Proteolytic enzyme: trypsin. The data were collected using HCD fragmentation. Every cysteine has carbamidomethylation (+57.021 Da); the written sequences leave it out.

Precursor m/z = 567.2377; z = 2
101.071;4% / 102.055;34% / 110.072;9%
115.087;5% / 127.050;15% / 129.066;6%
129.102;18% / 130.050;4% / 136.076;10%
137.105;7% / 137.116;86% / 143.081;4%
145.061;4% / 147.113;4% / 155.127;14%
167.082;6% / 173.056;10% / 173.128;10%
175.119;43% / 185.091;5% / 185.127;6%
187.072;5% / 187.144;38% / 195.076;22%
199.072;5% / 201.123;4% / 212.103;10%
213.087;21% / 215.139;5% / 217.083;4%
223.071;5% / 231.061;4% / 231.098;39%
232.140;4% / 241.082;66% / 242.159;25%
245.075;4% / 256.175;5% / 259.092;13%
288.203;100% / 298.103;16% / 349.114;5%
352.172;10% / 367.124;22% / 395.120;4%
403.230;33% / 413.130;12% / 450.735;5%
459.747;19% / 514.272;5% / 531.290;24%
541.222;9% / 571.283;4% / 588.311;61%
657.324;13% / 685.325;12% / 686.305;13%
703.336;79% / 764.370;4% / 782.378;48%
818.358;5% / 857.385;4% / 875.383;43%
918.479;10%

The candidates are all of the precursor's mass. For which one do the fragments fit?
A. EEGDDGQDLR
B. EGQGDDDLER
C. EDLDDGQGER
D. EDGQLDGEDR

Answer: A (EEGDDGQDLR). b and y ions matched: 10 for A, 2 for B, 2 for C and 2 for D.

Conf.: confident, 99%
Ion assignments: imm. Q 101.071, a1 102.055, int GD-CO 145.061, int GD 173.056, y1 175.119, int EG 187.072, int DD 231.061, a2 231.098, b2-H2O 241.082, b2 259.092, y2 288.203, b3-H2O 298.103, y6^2 352.172, y3 403.230, b4-H2O 413.130, y4 531.290, y5-NH3 571.283, y5 588.311, y6-H2O 685.325, y6-NH3 686.305, y6 703.336, y7 818.358, y8 875.383